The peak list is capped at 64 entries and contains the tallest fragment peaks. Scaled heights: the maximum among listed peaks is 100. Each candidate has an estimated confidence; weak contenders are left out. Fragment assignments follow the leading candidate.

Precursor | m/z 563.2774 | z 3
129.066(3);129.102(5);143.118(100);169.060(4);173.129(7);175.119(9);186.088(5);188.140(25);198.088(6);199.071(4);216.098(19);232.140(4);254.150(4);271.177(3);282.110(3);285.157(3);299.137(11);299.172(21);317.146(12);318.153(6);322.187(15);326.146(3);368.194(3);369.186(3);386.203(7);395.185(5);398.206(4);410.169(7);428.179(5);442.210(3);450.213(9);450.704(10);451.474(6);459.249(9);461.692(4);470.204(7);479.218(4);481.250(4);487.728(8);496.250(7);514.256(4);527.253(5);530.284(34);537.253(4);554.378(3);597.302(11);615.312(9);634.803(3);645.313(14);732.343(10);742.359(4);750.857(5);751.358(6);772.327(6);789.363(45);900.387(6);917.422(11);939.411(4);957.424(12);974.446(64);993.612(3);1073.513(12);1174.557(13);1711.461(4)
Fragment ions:
- 143.12: a1
- 175.12: y1
- 186.09: internal-GQ
- 198.09: internal-QS-H2O
- 216.10: internal-QS
- 271.18: a2
- 285.16: internal-VGQ
- 299.14: internal-SQT-H2O
- 299.17: b2
- 317.15: internal-SQT
- 322.19: y2
- 368.19: b3-H2O
- 386.20: b3
- 395.19: y7^2
- 450.21: y8-H2O^2
- 450.70: y8-NH3^2
- 459.25: y3
- 479.22: y9-NH3^2
- 487.73: y9^2
- 496.25: b4-H2O
- 514.26: b4
- 530.28: y4
- 537.25: y10^2
- 597.30: b5-H2O
- 615.31: b5
- 645.31: y5
- 732.34: y6
- 772.33: y7-NH3
- 789.36: y7
- 900.39: y8-NH3
- 917.42: y8
- 957.42: y9-NH3
- 974.45: y9
- 1073.51: y10
- 1174.56: y11
Top hit: [Carbamidomethyl]-IQSQTVGQGSDAHFR
How sure: 0.75

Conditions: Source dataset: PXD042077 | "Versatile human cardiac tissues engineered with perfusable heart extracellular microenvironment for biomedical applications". organism=Sus scrofa domesticus. The sample: material: decellularized heart extracellular matrix hydrogel. Protease used: trypsin. Mass spectrometer Q Exactive HF, fragmentation HCD.